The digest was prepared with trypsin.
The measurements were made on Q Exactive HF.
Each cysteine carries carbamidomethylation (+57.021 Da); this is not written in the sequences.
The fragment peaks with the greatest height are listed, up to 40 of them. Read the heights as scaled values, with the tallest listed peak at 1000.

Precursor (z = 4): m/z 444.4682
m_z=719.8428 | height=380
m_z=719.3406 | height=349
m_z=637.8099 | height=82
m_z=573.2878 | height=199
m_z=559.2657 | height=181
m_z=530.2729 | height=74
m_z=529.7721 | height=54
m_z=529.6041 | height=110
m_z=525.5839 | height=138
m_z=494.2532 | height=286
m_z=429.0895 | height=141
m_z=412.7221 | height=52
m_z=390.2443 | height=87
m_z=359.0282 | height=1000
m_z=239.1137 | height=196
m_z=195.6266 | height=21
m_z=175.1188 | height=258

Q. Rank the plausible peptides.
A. VTHYESAYYRDSKR, probability 0.99

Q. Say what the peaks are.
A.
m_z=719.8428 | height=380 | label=y11 2+ M+1
m_z=719.3406 | height=349 | label=y11 2+
m_z=637.8099 | height=82 | label=y10 2+
m_z=573.2878 | height=199 | label=y9 2+
m_z=559.2657 | height=181 | label=y13 3+
m_z=530.2729 | height=74 | label=?
m_z=529.7721 | height=54 | label=y8 2+
m_z=529.6041 | height=110 | label=?
m_z=525.5839 | height=138 | label=y12 3+
m_z=494.2532 | height=286 | label=y7 2+
m_z=429.0895 | height=141 | label=?
m_z=412.7221 | height=52 | label=y6 2+
m_z=390.2443 | height=87 | label=y3
m_z=359.0282 | height=1000 | label=?
m_z=239.1137 | height=196 | label=internal-TH
m_z=195.6266 | height=21 | label=y3 2+
m_z=175.1188 | height=258 | label=y1